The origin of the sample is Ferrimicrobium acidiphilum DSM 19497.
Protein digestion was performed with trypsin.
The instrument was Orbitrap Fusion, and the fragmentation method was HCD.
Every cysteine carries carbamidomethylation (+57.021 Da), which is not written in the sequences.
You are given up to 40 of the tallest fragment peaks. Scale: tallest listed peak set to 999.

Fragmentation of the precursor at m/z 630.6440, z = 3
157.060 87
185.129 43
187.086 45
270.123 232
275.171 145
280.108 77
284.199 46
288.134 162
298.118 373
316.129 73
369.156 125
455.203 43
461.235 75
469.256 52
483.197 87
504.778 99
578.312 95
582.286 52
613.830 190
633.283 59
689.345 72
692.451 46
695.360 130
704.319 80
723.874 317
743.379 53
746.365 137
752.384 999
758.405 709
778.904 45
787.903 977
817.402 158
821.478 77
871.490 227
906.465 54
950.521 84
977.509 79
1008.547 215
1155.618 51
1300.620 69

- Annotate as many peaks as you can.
  y3 +AGK at 275.17, y5 +AD at 461.24, y8 +PTV at 758.41, y9 +L at 871.49, y10 +H at 1008.55, y10^2 at 504.78, y11 +F at 1155.62, y11^2 at 578.31, y12^2 +A at 613.83, y13^2 +Y at 695.36, y14^2 +G at 723.87, y15^2 +G at 752.38, y16^2 +A at 787.90, b2 +EW at 316.13, y15-H2O^2 at 743.38, y16-H2O^2 at 778.90, b2-H2O at 298.12, b3-H2O at 369.16, b5-H2O at 483.20, a2 at 288.13, internal-AFHL at 469.26

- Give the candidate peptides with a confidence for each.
  EWAGGYAFHLPTVADAGK
Assignment confidence: secure, 99%

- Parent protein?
  Uncharacterized protein (FEAC_09450, A0A0D8FVC6), residues 652 to 669.

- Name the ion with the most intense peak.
  m/z 752.384 = y15^2; the last 15 residues (GGYAFHLPTVADAGK), charge 2+.

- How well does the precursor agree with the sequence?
  The calculated m/z is 630.6442, so the error is -0.3 ppm.

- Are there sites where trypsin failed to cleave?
  Count: 0.